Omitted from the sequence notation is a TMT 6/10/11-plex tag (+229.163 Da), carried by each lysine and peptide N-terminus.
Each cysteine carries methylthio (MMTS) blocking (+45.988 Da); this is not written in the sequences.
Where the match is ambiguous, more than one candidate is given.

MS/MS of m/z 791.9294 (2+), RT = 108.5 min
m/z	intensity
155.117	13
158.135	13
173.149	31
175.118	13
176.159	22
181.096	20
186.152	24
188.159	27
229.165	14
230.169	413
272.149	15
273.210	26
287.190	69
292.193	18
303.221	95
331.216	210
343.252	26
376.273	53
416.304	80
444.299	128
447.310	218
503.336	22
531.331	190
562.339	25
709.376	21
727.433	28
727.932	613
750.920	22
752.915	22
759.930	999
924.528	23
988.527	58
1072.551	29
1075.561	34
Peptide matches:
1. TISPM(+15.99)VM(+15.99)DAK (0.99)
Modified residues: oxidation on M5 and oxidation on M7
Molecular formula: C62[13C]8H121N13[15N]2O21S2
Theoretical neutral mass: 1581.8512 Da
Precursor error: -4.4 ppm
Intensity explained: 71%
Bonds covered: 7 of 9
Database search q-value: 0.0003
Residues the ladder does not order: P4-V6
Assigned peaks: 230.169 = cleaved tag, 303.221 = a1, 331.216 = b1, 376.273 = y1, 416.304 = a2, 444.299 = b2, 447.310 = y2, 503.336 = a3, 531.331 = b3, 562.339 = y3, 709.376 = y4, 759.930 = p-64^2+, 988.527 = y7-64, 1072.551 = b8-64, 1075.561 = y8-64

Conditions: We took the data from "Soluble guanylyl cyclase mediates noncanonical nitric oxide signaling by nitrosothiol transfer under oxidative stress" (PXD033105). The study's record names Mus musculus and Rattus norvegicus. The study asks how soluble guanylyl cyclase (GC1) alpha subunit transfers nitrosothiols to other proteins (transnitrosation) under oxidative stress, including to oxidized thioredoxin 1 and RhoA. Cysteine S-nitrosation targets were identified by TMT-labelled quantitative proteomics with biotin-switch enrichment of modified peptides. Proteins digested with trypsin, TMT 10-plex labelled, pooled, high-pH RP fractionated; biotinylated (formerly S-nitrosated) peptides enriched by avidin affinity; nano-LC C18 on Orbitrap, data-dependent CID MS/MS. Proteins were proteolysed with trypsin. The mass spectrometer used for acquisition was Q Exactive HF.